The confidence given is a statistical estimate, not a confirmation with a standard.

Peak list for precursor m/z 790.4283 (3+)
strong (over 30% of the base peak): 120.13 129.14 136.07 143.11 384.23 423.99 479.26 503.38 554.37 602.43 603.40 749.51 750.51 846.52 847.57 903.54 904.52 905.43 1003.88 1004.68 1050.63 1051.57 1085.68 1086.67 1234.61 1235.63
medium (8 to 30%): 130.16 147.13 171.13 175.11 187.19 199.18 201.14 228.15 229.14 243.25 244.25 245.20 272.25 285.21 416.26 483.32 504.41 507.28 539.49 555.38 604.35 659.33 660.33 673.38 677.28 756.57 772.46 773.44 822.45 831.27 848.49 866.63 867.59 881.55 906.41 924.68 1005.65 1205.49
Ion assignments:
  147.13 y1
  175.11 y3^2+
  822.45 y7
  1050.63 y9
  1234.61 y11
  171.13 b1
  285.21 b2
  384.23 b3
  483.32 b4
  554.37 b5
  129.14 y1-H2O
  143.11 a1
  120.13 Imm-F
  555.38 b5 isotope
  1051.57 y9 isotope
Best candidate: [Carbamidomethyl]-INVVAIGPSVQPSEVFNIVDSK
Confidence in the match: 0.40
Measured neutral mass: 2368.263 Da

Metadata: Sample organism: Exaiptasia diaphana. Experimental condition: material: host tissue fraction (symbionts removed). The digesting enzyme was trypsin. Measured on Orbitrap Fusion Lumos (HCD). The fragment scans are low resolution (about ±0.5 m/z).